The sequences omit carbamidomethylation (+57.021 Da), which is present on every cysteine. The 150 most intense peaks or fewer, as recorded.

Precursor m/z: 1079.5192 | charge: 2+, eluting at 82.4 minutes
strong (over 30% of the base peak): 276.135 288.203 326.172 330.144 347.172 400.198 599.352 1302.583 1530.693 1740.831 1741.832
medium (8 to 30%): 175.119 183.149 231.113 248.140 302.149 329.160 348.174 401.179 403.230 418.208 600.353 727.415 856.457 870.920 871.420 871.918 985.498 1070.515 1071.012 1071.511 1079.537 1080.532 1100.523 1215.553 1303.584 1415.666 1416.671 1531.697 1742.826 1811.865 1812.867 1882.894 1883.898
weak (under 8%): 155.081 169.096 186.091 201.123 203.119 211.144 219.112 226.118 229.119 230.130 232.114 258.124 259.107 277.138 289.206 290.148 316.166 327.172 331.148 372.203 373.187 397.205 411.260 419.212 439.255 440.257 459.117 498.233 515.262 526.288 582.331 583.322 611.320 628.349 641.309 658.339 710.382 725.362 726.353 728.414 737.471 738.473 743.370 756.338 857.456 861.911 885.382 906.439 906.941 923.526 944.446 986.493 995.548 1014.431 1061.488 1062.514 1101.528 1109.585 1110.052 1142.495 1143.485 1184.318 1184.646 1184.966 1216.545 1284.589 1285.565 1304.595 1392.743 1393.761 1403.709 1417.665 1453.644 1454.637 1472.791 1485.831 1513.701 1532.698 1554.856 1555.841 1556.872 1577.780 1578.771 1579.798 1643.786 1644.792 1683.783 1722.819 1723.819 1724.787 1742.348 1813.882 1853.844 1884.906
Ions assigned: 175.119 y(1) +R | 288.203 y(2) +I | 403.230 y(3) +D | 599.352 y(5) +PV | 727.415 y(6) +Q | 985.498 y(8) +EE | 1100.523 y(9) +D | 1215.553 y(10) +D | 1415.666 y(12) +LS | 1530.693 y(13) +D | 1643.786 y(14) +I | 1740.831 y(15) +P | 870.920 y(15)++ | 1811.865 y(16) +A | 906.439 y(16)++ | 1882.894 y(17) +A | 276.135 b(2) +QF | 347.172 b(3) +A | 418.208 b(4) +A | 515.262 b(5) +P | 628.349 b(6) +I | 743.370 b(7) +D | 856.457 b(8) +L | 1302.583 b(12) | 710.382 y(6)-NH3 | 1722.819 y(15)-H2O | 861.911 y(15)-H2O++ | 258.124 b(2)-H2O | 259.107 b(2)-NH3 | 329.160 b(3)-H2O | 330.144 b(3)-NH3 | 400.198 b(4)-H2O | 401.179 b(4)-NH3 | 498.233 b(5)-NH3 | 611.320 b(6)-NH3 | 725.362 b(7)-H2O | 726.353 b(7)-NH3 | 1285.565 b(12)-NH3 | 248.140 a(2) | 600.353 a(6) | 1070.515 precursor-H2O++ | 169.096 AP internal | 183.149 PI-CO internal | 201.123 LS internal | 211.144 PI internal | 219.112 FA internal | 226.118 QP internal | 229.119 ID internal | 290.148 FAA internal | 326.172 PID internal | 397.205 APID internal | 439.255 PIDL internal | 526.288 PIDLS internal | 277.138 b(2) isotope | 289.206 y(2) isotope | 327.172 PID internal isotope | 331.148 b(3)-NH3 isotope | 348.174 b(3) isotope | 419.212 b(4) isotope | 440.257 PIDL internal isotope | 728.414 y(6) isotope | 857.456 b(8) isotope | 871.420 y(15)++ isotope | 871.918 y(15)++ 2nd isotope | 906.941 y(16)++ isotope | 986.493 y(8) isotope | 1071.012 precursor-H2O++ isotope | 1071.511 precursor-H2O++ 2nd isotope | 1101.528 y(9) isotope | 1303.584 b(12) isotope | 1304.595 b(12) 2nd isotope | 1416.671 y(12) isotope | 1417.665 y(12) 2nd isotope | 1531.697 y(13) isotope | 1532.698 y(13) 2nd isotope | 1644.792 y(14) isotope | 1723.819 y(15)-H2O isotope | 1741.832 y(15) isotope | 1742.826 y(15) 2nd isotope | 1812.867 y(16) isotope | 1813.882 y(16) 2nd isotope | 1883.898 y(17) isotope | 1884.906 y(17) 2nd isotope
Peptide call: QFAAPIDLSDDEEQPVDIR (confidence 99%)
Calculated mass: 2157.0226 Da | Intensity explained: 86% | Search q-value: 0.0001 | Neutral mass: 2157.024 Da

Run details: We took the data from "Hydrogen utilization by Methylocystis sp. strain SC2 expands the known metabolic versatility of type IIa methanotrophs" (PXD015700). The sample material stems from Methylocystis hydrogenophila. Sample details: strain: SC2; material: cells. Protein cleavage by trypsin. The peptides were measured on Q Exactive.